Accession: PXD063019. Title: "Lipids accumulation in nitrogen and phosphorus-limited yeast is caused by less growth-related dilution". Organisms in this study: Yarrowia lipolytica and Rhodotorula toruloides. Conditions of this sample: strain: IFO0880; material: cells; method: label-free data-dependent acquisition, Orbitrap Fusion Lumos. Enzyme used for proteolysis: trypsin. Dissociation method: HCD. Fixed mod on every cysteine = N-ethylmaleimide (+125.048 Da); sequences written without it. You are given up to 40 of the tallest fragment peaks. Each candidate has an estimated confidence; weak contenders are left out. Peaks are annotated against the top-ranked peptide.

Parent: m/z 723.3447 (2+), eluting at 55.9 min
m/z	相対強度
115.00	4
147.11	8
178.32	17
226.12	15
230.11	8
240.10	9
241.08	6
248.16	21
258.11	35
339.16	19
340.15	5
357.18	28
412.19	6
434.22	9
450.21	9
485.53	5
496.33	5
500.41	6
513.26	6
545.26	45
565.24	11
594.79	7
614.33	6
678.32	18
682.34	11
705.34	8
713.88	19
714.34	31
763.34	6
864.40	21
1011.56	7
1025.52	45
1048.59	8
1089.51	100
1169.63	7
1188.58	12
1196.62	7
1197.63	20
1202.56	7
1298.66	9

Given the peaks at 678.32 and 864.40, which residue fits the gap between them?
A residue mass of 186.08, that of tryptophan (W), matches the observed gap of 186.08.

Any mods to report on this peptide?
Yes, the following: oxidation on M10.

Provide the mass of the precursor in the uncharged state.
1444.675 Da, obtained as 2 × (m/z − 1.00728).

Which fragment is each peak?
1089.51  y(9)
545.26  y(9)^2
1025.52  y(9)-CH4SO
258.11  b(2)
714.34  precursor-H2O^2
357.18  b(3)
864.40  y(7)
339.16  b(3)-H2O
678.32  y(6)
226.12  int(PQ)
1188.58  y(10)
565.24  y(5)
240.10  b(2)-H2O
450.21  y(4)
230.11  a(2)
594.79  y(10)^2
412.19  int(PQW)
614.33  y(6)-CH4SO
513.26  y(9)-CH4SO^2
241.08  b(2)-NH3
340.15  b(3)-NH3

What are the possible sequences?
  QEVPQWLDAM[Oxidation]GR	99%

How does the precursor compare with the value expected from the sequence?
Theoretical m/z = 723.3457, thus error = -1.4 ppm.

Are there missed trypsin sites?
Zero.

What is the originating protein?
RNA helicase (FGENESH: predicted gene_2.381, A0A0K3CDW2, Rhodotorula toruloides), residues 559 to 570 (shared; other genes: 1).

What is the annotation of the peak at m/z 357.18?
m/z 357.18 corresponds to b(3), i.e. the first 3 residues (QEV), charge 1+.